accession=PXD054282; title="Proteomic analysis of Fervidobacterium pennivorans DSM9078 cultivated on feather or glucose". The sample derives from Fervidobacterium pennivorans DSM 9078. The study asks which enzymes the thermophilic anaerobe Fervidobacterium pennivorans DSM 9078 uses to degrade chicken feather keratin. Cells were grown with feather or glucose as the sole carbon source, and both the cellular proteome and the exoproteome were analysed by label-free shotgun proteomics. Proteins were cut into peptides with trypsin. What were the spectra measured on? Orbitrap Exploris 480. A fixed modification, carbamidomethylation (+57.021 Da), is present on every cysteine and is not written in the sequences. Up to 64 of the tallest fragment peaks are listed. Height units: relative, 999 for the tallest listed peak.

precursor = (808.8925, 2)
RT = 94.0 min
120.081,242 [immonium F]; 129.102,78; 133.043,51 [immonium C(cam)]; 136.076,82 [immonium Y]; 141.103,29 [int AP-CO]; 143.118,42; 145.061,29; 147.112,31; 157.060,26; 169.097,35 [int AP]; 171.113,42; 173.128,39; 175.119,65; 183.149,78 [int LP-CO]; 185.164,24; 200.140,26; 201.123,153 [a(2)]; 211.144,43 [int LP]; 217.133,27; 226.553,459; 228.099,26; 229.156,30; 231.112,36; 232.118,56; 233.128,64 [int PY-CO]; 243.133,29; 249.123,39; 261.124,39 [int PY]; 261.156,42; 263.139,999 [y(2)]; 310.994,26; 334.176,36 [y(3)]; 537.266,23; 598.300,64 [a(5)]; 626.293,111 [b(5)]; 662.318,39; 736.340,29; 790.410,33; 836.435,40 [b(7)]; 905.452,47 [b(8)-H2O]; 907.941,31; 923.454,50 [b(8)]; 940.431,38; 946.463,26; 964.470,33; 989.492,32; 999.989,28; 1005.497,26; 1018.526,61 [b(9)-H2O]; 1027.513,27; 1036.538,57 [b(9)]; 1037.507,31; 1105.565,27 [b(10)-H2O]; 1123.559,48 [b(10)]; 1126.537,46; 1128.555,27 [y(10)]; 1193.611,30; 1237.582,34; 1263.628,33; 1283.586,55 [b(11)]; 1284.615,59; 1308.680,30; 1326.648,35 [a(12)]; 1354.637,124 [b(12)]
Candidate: DLPYHPLSISCAPF
ID confidence: 99%
Mods: only the fixed ones | Chemical formula: C75H109N17O21S | Monoisotopic mass: 1615.7705 Da | Precursor error: -0.0 ppm | Backbone bonds with an ion: 8 of 13 | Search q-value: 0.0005 | Neutral mass: 1615.770 Da | Order not fixed by the main ion series: D1-Y4, P6-L7, P13-F14